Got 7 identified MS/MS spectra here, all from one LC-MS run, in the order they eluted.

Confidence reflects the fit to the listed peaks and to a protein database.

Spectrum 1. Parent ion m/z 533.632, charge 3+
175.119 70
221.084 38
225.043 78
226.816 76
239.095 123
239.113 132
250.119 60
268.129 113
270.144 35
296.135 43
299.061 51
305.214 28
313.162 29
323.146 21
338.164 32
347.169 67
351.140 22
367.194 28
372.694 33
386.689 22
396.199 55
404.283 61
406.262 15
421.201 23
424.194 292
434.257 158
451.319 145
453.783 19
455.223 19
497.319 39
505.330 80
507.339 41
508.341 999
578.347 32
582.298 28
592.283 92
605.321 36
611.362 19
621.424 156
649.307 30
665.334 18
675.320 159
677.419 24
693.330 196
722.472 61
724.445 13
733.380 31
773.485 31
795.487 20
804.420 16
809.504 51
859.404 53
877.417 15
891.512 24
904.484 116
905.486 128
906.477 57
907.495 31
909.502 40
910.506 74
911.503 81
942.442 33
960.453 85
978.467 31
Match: THGQPATPSTIGK[TMTpro]
Chance of being right: 0.99
Bond coverage: 10 of 12; Measured neutral mass: 1597.874 Da; Order not fixed by the main ion series: T1-H2, P5-A6
Marked peaks:
b2	239.113
internal PAT	270.144
b3	296.135
cleaved tag	305.214
internal HGQ	323.146
b7-H2O²⁺	338.164
b7²⁺	347.169
internal PATP	367.194
b8-H2O²⁺	386.689
a4	396.199
b4	424.194
y1	451.319
y6²⁺	453.783
y2	508.341
b6	592.283
y3	621.424
a7	665.334
b7-H2O	675.320
b7	693.330
y4	722.472
y5	809.504
b9-H2O	859.404
b9	877.417
b10-H2O	960.453
b10	978.467

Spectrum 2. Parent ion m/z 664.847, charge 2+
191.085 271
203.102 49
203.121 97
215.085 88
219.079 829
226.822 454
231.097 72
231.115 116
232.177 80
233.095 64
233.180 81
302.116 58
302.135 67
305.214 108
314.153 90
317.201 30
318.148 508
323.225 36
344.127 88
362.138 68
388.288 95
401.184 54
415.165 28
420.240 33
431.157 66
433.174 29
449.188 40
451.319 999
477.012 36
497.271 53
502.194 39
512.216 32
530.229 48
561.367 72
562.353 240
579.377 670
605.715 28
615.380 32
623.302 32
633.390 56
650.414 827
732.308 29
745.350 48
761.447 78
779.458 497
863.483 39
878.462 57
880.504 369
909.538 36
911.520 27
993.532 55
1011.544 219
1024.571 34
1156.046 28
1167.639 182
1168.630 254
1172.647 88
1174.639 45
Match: SMVMTEAQK[TMTpro]
Chance of being right: 0.99
Bond coverage: 7 of 8; Measured neutral mass: 1327.679 Da; Order not fixed by the main ion series: S1-M2
Marked peaks:
a2	191.085
internal TE-CO	203.102
internal MV-CO	203.121
internal MT-H2O	215.085
b2	219.079
internal TE	231.097
internal MV	231.115
internal MT	233.095
internal TEA	302.135
cleaved tag	305.214
b3	318.148
internal MTE-H2O	344.127
internal MTE	362.138
internal MTEA	433.174
b4	449.188
y1	451.319
y6-H2O²⁺	497.271
y2-H2O	561.367
y2-NH3	562.353
y2	579.377
y3-NH3	633.390
y3	650.414
b7-H2O	732.308
y4-H2O	761.447
y4	779.458
y5-NH3	863.483
y5	880.504
y6-H2O	993.532
y6	1011.544

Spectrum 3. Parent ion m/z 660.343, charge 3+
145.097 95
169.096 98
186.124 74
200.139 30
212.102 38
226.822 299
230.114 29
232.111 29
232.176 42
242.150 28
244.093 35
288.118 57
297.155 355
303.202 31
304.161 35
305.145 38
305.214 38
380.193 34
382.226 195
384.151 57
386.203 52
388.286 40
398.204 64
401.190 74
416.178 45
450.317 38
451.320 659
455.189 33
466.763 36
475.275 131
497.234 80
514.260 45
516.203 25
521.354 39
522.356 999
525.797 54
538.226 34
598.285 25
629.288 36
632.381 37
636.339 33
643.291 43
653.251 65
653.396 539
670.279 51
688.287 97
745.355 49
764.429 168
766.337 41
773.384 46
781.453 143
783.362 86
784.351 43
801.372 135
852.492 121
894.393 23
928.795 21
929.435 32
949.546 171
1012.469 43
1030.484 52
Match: TADQGTNIQTPAQMAK[TMTpro]
Chance of being right: 0.99
Bond coverage: 11 of 15; Measured neutral mass: 1978.007 Da; Order not fixed by the main ion series: T1-D3, G5-N7
Marked peaks:
a2	145.097
internal PA	169.096
internal QT-H2O	212.102
internal QT	230.114
internal IQ	242.150
internal DQ	244.093
b3	288.118
internal PAQ	297.155
cleaved tag	305.214
internal GTNI	386.203
internal QTPA	398.204
b4	416.178
y1	451.320
b5-H2O	455.189
y6-NH3²⁺	466.763
y6²⁺	475.275
y2	522.356
y7²⁺	525.797
y3	653.396
b7-H2O	670.279
b7	688.287
y4-NH3	764.429
y4	781.453
b8-H2O	783.362
b8-NH3	784.351
b8	801.372
y5	852.492
b9	929.435
y6	949.546
b10-H2O	1012.469
b10	1030.484

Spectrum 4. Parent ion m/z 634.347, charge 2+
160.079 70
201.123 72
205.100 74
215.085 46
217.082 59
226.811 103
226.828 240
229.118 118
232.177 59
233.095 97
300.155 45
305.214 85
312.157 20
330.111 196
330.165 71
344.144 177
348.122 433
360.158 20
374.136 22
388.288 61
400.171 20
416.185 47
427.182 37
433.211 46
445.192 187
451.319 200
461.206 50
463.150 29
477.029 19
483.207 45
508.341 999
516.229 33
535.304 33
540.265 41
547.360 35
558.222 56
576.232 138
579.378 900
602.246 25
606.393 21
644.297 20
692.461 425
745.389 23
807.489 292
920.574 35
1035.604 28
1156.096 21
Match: MTDLDLAGK[TMTpro]
Chance of being right: 0.99
Bond coverage: 7 of 8; Measured neutral mass: 1266.679 Da; Order not fixed by the main ion series: M1-T2
Marked peaks:
internal DL-CO	201.123
a2	205.100
b2-H2O	215.085
internal TD	217.082
internal DL	229.118
b2	233.095
internal DLA	300.155
cleaved tag	305.214
internal TDL-H2O	312.157
b3-H2O	330.111
internal TDL	330.165
internal DLD	344.144
b3	348.122
a4	433.211
internal TDLD	445.192
y1	451.319
b4	461.206
y2	508.341
b5-H2O	558.222
b5	576.232
y3	579.378
y4	692.461
y5	807.489
y6	920.574
y7	1035.604

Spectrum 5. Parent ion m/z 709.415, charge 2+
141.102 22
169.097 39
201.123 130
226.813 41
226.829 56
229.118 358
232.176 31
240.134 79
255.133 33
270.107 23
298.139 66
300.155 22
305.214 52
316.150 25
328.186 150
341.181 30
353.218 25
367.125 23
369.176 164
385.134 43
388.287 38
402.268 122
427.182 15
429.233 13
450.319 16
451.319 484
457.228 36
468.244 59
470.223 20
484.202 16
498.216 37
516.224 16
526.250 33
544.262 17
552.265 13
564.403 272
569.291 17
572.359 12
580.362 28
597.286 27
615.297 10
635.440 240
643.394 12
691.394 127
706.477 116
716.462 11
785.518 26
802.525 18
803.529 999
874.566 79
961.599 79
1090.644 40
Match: DLVESAPAALK[TMTpro]
Chance of being right: 0.99
Bond coverage: 9 of 10; Measured neutral mass: 1416.815 Da; Order not fixed by the main ion series: D1-L2
Marked peaks:
internal AP-CO	141.102
internal AP	169.097
a2	201.123
b2	229.118
internal APA	240.134
internal VES-H2O	298.139
cleaved tag	305.214
internal VES	316.150
b3	328.186
internal PAAL	353.218
y5²⁺	402.268
a4	429.233
y1	451.319
b4	457.228
b5-H2O	526.250
b5	544.262
y2	564.403
b6-H2O	597.286
b6	615.297
y3	635.440
y4	706.477
y5	803.529
y6	874.566
y7	961.599
y8	1090.644

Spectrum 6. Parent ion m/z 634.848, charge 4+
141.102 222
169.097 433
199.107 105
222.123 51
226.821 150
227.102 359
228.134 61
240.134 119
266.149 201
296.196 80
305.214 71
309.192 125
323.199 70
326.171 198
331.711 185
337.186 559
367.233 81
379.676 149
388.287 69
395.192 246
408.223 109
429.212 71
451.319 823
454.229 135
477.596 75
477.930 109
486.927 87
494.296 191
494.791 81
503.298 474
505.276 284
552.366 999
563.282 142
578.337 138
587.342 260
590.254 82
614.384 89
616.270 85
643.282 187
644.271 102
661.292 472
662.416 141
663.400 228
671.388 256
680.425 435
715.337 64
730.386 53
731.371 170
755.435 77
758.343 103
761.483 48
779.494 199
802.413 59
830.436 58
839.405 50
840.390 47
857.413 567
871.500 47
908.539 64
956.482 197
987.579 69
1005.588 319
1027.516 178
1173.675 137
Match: FGQGEAAPVVAPAPAPAPEVQTK[TMTpro]
Chance of being right: 0.99
Bond coverage: 14 of 22; Measured neutral mass: 2535.363 Da; Order not fixed by the main ion series: F1-A6, P12-A13, P14-A15, P16-A17
Marked peaks:
internal AP-CO	141.102
internal AP	169.097
internal PE-CO	199.107
internal PE	227.102
internal VQ	228.134
internal AAP	240.134
internal PAP	266.149
internal PVV	296.196
cleaved tag	305.214
internal PEV	326.171
y3-H2O²⁺	331.711
internal APAP	337.186
internal APVV	367.233
internal PAPE	395.192
y1	451.319
internal PEVQ	454.229
y6-H2O²⁺	494.296
y6²⁺	503.298
internal PAPAPA	505.276
y2	552.366
internal PAPAPE	563.282
y8-H2O²⁺	578.337
y8²⁺	587.342
b6	590.254
b7-H2O	643.282
b7-NH3	644.271
b7	661.292
y3-H2O	662.416
y3-NH3	663.400
y10²⁺	671.388
y3	680.425
y12²⁺	755.435
b8	758.343
y4-H2O	761.483
y4	779.494
b9-H2O	839.405
b9-NH3	840.390
b9	857.413
y5	908.539
b10	956.482
y6-H2O	987.579
y6	1005.588
b11	1027.516
y8	1173.675

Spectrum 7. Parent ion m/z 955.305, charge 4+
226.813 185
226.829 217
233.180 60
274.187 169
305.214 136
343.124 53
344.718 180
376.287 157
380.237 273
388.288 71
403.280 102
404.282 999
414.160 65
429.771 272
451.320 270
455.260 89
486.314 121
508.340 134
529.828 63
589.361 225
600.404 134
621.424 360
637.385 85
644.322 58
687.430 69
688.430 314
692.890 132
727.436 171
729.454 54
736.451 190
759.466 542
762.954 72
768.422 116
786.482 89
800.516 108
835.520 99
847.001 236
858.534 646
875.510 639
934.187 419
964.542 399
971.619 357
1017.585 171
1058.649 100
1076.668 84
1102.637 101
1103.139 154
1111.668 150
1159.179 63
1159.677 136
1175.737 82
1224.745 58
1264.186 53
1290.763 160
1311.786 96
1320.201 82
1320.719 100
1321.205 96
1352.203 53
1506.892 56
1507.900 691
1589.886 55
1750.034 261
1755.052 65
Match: [TMTpro]-GNLVAVISN[Deamidated]GTAVLGLGNIGPAAGK[TMTpro]PVMEGK[TMTpro]
Chance of being right: 0.85
Other candidates: other, probability 0.15
Bond coverage: 18 of 30; Measured neutral mass: 3817.191 Da; Order not fixed by the main ion series: G1-L3, N9-V13, G15-L16, G17-I19, P21-A22, G24-K25, P26-V27
Marked peaks:
cleaved tag	305.214
y1	451.320
y2	508.340
b3	589.361
y3	637.385
b4	688.430
y8²⁺	727.436
internal PAAGK[TMTpro]	729.454
b5	759.466
y9²⁺	762.954
y4	768.422
y11²⁺	847.001
b6	858.534
y12²⁺	875.510
y6	964.542
b7	971.619
y15²⁺	1017.585
b8	1058.649
y17²⁺	1102.637
y17²⁺+i	1103.139
y18²⁺	1159.179
y18²⁺+i	1159.677
y9-H2O	1506.892

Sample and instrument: Peptides were generated by digestion with trypsin. The data come from Orbitrap Fusion Lumos.